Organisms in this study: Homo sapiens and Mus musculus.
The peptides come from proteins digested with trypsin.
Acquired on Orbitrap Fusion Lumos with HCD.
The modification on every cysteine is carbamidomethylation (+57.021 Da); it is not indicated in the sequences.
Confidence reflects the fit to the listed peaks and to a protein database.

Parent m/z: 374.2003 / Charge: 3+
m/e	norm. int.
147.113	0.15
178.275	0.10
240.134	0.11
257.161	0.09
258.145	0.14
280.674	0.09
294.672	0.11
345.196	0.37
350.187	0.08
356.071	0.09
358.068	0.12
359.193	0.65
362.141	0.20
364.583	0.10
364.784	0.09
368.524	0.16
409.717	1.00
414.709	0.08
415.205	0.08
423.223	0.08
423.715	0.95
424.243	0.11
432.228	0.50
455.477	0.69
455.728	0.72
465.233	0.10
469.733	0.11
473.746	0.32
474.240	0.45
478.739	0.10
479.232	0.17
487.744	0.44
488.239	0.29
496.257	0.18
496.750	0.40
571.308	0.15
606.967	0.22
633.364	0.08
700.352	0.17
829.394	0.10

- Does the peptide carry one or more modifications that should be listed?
  No modification to report.

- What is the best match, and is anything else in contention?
  RRQFEEQK
Probability: 0.99

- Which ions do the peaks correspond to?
  * 147.11 = y1
* 257.16 = y2-H2O
* 258.15 = y2-NH3
* 294.67 = b4^2
* 350.19 = b5-H2O^2
* 359.19 = b5^2
* 368.52 = prec-NH3^3
* 414.71 = b6-H2O^2
* 415.21 = b6-NH3^2
* 423.72 = b6^2
* 424.24 = b3-NH3
* 478.74 = b7-H2O^2
* 479.23 = b7-NH3^2
* 487.74 = b7^2
* 571.31 = b4-NH3
* 700.35 = b5-NH3
* 829.39 = b6-NH3

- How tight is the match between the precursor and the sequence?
  That is an error of +0.5 ppm, since the calculated m/z is 374.2001.

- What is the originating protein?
  Synergin gamma (SYNRG, Q9UMZ2, Homo sapiens), residues 140 to 147 (other genes whose proteins hold it: 1).